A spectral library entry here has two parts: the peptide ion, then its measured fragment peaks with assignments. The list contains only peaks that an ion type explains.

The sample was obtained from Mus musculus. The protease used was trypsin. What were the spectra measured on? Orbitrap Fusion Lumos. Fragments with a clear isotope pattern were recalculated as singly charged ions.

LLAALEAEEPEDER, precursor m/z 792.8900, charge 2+
175.12 72 y1+ | 185.13 77 int. LA | 199.18 264 a2+
227.18 393 b2+ | 256.17 145 int. LAA | 298.21 366 b3+
304.16 372 y2+ | 341.26 143 a4+ | 369.25 239 b4+
645.29 604 y5+ | 774.33 237 y6+ | 903.37 432 y7+
974.41 664 y8+ | 1085.43 102 y9-H2O+ | 1103.45 999 y9+
1216.53 649 y10+ | 1287.57 255 y11+ | 1358.61 378 y12+
How sure: 0.99

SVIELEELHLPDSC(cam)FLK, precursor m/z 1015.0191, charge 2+
159.11 42 a2+ | 187.11 72 b2+ | 215.14 23 int. IE-CO
243.13 50 int. IE | 251.15 20 int. LH | 260.20 27 y2+
300.19 46 b3+ | 356.22 19 int. IEL | 364.24 16 int. LHL
401.24 17 a4+ | 407.27 21 y3+ | 411.22 23 b4-H2O+
429.24 102 b4+ | 524.31 23 b5-H2O+ | 542.32 29 b5+
567.30 17 y4+ | 607.22 15 int. PDSC(cam)F | 654.33 127 y5+
671.36 52 b6+ | 782.39 59 b7-H2O+ | 800.40 50 b7+
866.41 561 y7+ | 913.49 52 b8+ | 921.98 33 y15++
979.50 249 y8+ | 1022.55 27 a9+ | 1050.55 155 b9+
1116.55 330 y9+ | 1163.63 231 b10+ | 1229.63 137 y10+
1358.67 96 y11+ | 1375.72 22 b12+ | 1487.72 163 y12+
1600.81 79 y13+ | 2029.03 999 prec+
How sure: 0.99